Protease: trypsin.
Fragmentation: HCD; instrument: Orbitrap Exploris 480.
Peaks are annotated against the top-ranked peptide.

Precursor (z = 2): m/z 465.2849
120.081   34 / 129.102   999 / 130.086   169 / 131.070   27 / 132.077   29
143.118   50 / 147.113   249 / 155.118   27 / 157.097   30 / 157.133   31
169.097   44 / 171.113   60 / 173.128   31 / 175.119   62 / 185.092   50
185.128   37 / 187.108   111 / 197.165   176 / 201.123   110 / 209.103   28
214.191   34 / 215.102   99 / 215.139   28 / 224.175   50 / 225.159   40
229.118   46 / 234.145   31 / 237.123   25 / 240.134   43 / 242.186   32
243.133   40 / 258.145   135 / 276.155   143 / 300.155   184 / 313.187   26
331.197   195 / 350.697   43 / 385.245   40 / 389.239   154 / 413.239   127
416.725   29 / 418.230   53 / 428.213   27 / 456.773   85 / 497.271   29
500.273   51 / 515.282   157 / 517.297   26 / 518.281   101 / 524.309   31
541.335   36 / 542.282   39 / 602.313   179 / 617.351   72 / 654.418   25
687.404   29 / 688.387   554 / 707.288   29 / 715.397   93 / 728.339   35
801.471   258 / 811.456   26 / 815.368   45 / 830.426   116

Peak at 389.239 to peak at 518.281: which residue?
The difference is 129.042, which corresponds to glutamate (E), residue mass 129.043.

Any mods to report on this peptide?
No reportable modification.

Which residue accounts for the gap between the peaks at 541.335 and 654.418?
With a residue mass of 113.084, leucine or isoleucine (L/I) matches the gap of 113.083.

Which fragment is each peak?
147.113 (y1 +K) | 276.155 (y2 +E) | 389.239 (y3 +I) | 518.281 (y4 +E) | 617.351 (y5 +V) | 688.387 (y6 +A) | 801.471 (y7 +I) | 242.186 (b2 +KI) | 541.335 (b5 +AVE) | 654.418 (b6 +I) | 129.102 (y1-H2O) | 130.086 (y1-NH3) | 258.145 (y2-H2O) | 500.273 (y4-H2O) | 224.175 (b2-H2O) | 225.159 (b2-NH3) | 524.309 (b5-NH3) | 214.191 (a2) | 456.773 (precursor-NH3(2+)) | 300.155 (internal AVE) | 413.239 (internal IAVE)

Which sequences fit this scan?
KIAVEIEK - confident, 99%

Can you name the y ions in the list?
y1, y2, y3, y4, y5, y6 and y7.